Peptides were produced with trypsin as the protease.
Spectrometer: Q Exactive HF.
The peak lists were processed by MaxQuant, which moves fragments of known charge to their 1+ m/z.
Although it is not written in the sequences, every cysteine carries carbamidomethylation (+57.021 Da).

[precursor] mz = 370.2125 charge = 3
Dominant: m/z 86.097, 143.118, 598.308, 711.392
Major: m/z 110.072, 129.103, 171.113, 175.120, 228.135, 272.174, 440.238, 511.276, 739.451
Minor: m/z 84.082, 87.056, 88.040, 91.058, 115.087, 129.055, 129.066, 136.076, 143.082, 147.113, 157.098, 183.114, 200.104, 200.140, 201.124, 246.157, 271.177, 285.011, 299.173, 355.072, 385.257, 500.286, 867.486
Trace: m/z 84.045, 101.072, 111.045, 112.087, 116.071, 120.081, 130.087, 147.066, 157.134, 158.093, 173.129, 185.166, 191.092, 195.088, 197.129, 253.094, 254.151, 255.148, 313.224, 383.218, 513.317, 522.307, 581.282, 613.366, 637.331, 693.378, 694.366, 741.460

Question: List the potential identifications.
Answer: VAAGVLSAGHAR (confident, 99%)

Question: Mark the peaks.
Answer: 86.097 imm(L/I); 101.072 internal AG-CO; 110.072 imm(H); 112.087 imm(R-NH3); 115.087 internal AA-CO; 129.066 internal AG; 129.103 internal GV-CO; 143.082 internal AA; 143.118 a2; 157.098 internal GV; 158.093 y1-NH3; 171.113 b2; 173.129 internal LS-CO; 175.120 y1; 183.114 internal LS-H2O; 195.088 internal GH; 200.104 internal AAG; 201.124 internal LS; 228.135 internal AGV; 246.157 y2; 271.177 a4; 299.173 b4; 383.218 y3; 440.238 y4; 511.276 y5; 581.282 y6-NH3; 598.308 y6; 693.378 y7-H2O; 694.366 y7-NH3; 711.392 y7; 867.486 y9

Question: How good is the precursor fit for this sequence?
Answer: A theoretical m/z of 370.2122 puts the error at +0.7 ppm.

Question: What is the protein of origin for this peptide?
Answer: Chromosome-partitioning protein ParB (parB, A0ABY3Z295), residues 235 to 246.